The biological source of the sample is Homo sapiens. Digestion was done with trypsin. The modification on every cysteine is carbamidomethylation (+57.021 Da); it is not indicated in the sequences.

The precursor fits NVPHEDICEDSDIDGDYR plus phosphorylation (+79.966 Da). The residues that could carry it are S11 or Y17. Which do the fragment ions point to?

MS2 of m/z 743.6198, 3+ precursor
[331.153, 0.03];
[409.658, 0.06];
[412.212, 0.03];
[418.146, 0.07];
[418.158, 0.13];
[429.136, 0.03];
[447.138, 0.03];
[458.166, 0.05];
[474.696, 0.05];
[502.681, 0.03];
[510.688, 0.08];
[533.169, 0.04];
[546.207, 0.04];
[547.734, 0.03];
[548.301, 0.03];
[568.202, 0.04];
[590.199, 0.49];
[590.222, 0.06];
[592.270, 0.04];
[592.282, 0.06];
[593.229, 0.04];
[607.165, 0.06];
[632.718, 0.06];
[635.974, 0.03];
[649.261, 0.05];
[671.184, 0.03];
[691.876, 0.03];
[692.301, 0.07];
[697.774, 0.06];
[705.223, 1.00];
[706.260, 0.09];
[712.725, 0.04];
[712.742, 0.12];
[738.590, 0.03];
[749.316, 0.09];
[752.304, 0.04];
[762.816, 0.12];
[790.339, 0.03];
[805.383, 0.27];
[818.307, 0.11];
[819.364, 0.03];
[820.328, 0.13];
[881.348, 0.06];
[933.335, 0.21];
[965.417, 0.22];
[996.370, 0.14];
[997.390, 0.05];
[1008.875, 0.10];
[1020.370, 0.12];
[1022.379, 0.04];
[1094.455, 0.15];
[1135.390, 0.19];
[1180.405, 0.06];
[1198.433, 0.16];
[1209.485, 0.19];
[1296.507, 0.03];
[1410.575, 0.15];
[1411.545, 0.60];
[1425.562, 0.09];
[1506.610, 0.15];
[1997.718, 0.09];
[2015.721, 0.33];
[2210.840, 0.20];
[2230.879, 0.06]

It sits on Y17: NVPHEDICEDSDIDGDY[Phospho]R. Y17 accounts for y4 at 590.199, y5 at 705.223 and b12 at 1411.545, which S11 cannot do.

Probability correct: 99%
Annotated peaks:
  409.658 y6++
  418.146 y2
  447.138 internal EDSD
  458.166 y7-H2O++
  474.696 b8-NH3++
  510.688 y8++
  533.169 y3
  547.734 b9++
  568.202 y9++
  590.199 y4
  592.270 internal PHEDI
  632.718 y10++
  692.301 b6
  697.774 b12-NH3++
  705.223 y5
  712.742 y11++
  752.304 internal PHEDIC
  762.816 b13++
  805.383 b7
  818.307 y6
  820.328 b14++
  933.335 y7
  965.417 b8
  1020.370 y8
  1094.455 b9
  1135.390 y9
  1209.485 b10
  1296.507 b11
  1411.545 b12
  1506.610 b13-H2O
  1997.718 y16-H2O
  2015.721 y16